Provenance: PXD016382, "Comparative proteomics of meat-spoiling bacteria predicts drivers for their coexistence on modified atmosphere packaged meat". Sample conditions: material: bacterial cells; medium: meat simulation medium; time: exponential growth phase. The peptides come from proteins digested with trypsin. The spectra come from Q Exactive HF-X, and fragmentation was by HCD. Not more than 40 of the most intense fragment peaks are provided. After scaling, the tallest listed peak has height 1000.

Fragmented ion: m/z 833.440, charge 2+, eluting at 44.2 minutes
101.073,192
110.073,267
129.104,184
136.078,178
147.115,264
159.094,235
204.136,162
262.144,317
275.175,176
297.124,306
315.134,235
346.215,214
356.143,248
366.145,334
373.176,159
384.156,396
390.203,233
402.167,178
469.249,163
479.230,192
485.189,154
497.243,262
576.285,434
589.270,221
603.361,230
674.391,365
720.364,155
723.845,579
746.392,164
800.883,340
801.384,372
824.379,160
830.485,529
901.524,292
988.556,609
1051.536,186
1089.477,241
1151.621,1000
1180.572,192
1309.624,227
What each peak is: immonium Q = 101.073 | y1-H2O = 129.104 | immonium Y = 136.078 | y1 = 147.115 | y2 = 204.136 | y3 = 275.175 | b3-H2O = 297.124 | b3 = 315.134 | y4 = 346.215 | b4-H2O = 384.156 | b4 = 402.167 | b5-H2O = 497.243 | y7 = 603.361 | y8 = 674.391 | y10 = 830.485 | y11 = 901.524 | y12 = 988.556 | y13 = 1151.621
Putative peptide: EGQSIYSAGVAGSIAAGK (confidence 99%)
Molecular formula: C71H116N20O26
Monoisotopic mass: 1664.8370 Da
Share of listed intensity explained: 51%
Precursor neutral mass: 1664.865 Da
Looks chimeric with: M[Oxidation]AHEETGFGIWQDK, 2+, precursor 832.89. Ions: y2 = 262.144 | b3 = 356.143 | y3 = 390.203 | b4 = 485.189 | y4 = 576.285 | y6 = 746.392 | y9 = 1051.536 | b10 = 1089.477 | y10 = 1180.572 | y11 = 1309.624